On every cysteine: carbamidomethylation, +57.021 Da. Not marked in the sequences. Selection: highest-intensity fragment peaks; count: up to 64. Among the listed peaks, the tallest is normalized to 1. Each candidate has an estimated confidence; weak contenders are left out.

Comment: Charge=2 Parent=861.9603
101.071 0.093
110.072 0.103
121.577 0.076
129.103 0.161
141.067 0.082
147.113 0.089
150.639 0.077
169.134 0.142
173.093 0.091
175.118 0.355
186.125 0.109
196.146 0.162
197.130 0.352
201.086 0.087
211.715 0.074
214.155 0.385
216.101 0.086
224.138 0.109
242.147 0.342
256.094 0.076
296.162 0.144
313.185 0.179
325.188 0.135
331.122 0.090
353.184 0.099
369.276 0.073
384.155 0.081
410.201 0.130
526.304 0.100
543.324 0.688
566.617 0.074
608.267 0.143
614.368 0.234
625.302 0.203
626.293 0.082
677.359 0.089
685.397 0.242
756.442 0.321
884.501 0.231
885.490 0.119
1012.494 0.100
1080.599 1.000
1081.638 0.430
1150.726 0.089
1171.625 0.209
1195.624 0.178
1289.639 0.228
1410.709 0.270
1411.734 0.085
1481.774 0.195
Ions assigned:
175.118,y1 +R
543.324,y5
614.368,y6 +A
685.397,y7 +A
756.442,y8 +A
884.501,y9 +Q
1080.599,y11 +PV
1195.624,y12 +D
677.359,y14 2+ +GT
1410.709,y15 +G
1481.774,y16 +A
242.147,b2 +QL
313.185,b3 +A
526.304,y5-NH3
224.138,b2-H2O
296.162,b3-NH3
353.184,b4-NH3
410.201,b5-NH3
625.302,b7-H2O
101.071,a1
214.155,a2
169.134,int. PV-CO
197.130,int. PV
325.188,int. PVQ
331.122,int. GGTD
Ranked matches:
1. QLAGGTDPVQAAAPGTIR | high, 99%
Precursor mass error: +0.0 ppm; Matched intensity: 68%; Bond coverage: 11 of 17; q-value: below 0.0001; Source protein: Nucleoside diphosphate kinase (ndkA, P9WJH7); Residues: 87-104; Order not shown by the fragments: Q1-L2, G5-T6, P8-V9, P14-I17

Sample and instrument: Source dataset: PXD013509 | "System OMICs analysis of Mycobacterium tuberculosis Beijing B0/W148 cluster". Source organism: Mycobacterium tuberculosis. The sample: material: cells; medium: Middlebrook 7H9 with OADC; extract: whole-cell lysate, in-gel trypsin digest. The digestion used trypsin. The mass spectrometer used for acquisition was Q Exactive.